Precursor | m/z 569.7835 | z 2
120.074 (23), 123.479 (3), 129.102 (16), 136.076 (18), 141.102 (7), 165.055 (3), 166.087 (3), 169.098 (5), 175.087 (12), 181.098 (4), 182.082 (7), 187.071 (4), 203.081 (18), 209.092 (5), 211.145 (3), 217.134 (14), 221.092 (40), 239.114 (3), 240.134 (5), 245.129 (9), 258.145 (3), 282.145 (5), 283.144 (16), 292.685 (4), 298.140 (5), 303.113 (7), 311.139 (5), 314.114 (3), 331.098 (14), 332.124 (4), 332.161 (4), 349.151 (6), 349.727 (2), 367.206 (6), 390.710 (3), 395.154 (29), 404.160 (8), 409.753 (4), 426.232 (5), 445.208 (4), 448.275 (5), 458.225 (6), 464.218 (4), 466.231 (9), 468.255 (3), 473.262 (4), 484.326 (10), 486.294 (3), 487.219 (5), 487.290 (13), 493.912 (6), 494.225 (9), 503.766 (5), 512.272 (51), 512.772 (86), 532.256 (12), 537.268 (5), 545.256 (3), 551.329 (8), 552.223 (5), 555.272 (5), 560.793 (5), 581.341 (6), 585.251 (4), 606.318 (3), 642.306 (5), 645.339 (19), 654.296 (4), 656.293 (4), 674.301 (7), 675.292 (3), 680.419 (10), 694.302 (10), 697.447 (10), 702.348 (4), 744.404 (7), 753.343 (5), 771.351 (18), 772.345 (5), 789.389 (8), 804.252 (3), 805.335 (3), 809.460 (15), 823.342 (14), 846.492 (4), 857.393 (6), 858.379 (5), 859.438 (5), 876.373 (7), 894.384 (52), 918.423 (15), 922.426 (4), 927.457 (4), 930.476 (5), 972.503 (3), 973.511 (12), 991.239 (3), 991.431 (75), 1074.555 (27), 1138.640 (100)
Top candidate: (-17.03)-QPADVIKTHM(+15.99)
Confidence: 90%
Competing matches: none
Modified residues: cyclisation to pyroglutamate on the N-terminus and oxidation on M10
Molecular formula: C49H79N13O16S
Calculated monoisotopic mass: 1137.5488 Da
Precursor error: +3.2 ppm
Bond coverage: 8 of 9
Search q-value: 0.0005
Taxon: Homo sapiens
Observed mass: 1137.552 Da
Order not shown by the fragments: Q1-P2
Peak assignments: 181.10 [a2] | 209.09 [b2] | 239.11 [y2-CH4SO] | 303.11 [y2] | 395.15 [b4] | 404.16 [y3] | 466.23 [a5] | 468.26 [y4-CH4SO] | 494.23 [b5] | 532.26 [y4] | 581.34 [y5-CH4SO] | 645.34 [y5] | 744.40 [y6] | 859.44 [y7] | 930.48 [y8] | 973.51 [b9]

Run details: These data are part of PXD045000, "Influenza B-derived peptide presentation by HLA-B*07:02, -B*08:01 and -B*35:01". The biological material was derived from Homo sapiens. Recorded for this sample: strain: C1R.B*35:01; material: B-lymphoblastoid cells; genotype: transfected with HLA-B*35:01; treatment: uninfected; extract: HLA class I peptides immunopurified with W6/32 antibody; fraction: pool 7. These are peptides measured without any protease digest. Note that the instrument was Q Exactive.